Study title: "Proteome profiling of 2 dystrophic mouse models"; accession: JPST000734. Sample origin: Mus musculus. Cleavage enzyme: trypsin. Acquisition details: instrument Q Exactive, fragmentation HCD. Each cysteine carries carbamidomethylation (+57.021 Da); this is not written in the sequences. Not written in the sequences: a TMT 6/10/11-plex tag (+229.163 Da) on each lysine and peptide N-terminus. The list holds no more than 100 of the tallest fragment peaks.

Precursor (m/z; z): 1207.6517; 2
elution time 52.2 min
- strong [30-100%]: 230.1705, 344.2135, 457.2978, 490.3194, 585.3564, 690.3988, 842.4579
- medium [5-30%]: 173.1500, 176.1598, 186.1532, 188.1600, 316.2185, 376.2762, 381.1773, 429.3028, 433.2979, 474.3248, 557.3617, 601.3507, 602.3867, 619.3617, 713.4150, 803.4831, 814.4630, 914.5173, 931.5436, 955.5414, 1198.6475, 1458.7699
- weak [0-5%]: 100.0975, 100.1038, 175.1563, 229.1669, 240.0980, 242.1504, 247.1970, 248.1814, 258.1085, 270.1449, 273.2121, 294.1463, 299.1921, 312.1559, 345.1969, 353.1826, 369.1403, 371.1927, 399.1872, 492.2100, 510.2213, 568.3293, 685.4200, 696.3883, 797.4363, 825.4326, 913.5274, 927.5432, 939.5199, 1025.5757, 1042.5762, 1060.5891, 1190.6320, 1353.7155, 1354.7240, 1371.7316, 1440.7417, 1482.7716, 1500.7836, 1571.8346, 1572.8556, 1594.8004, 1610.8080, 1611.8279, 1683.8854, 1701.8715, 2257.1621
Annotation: none
Top candidate: no reliable match
Observed mass: 2413.289 Da